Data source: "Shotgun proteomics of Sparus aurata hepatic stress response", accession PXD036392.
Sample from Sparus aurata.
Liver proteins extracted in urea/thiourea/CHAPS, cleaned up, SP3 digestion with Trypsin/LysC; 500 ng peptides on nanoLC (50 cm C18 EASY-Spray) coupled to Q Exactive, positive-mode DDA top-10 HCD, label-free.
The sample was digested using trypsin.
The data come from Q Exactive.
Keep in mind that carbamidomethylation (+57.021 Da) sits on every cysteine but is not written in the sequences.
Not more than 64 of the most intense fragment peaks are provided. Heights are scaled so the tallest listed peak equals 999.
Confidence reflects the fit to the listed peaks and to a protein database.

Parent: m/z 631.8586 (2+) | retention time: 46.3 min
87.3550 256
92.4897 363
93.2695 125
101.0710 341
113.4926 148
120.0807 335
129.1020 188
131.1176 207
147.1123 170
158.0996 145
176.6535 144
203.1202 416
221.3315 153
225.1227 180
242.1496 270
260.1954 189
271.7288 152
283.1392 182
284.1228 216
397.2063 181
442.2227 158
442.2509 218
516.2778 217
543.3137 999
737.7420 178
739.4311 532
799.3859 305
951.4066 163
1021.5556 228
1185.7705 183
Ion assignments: 101.0710 is immonium Q, 129.1020 is y1-18, 147.1123 is y1, 225.1227 is b2-17, 242.1496 is b2, 260.1954 is y2, 283.1392 is internal-QGP, 284.1228 is internal-PGE, 397.2063 is internal-PGEI, 543.3137 is y5, 739.4311 is y7, 1021.5556 is y10
Best candidate: IQGPQPVPGEIK
ID confidence: 90%
PTMs: none; Molecular formula: C57H95N15O17; Theoretical neutral mass: 1261.7030 Da; Bond coverage: 5 of 11; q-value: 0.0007; Protein's organism: Sparus aurata; Stretches of unproven order: I1-Q2, G3-Q5, P6-V7, P8-E10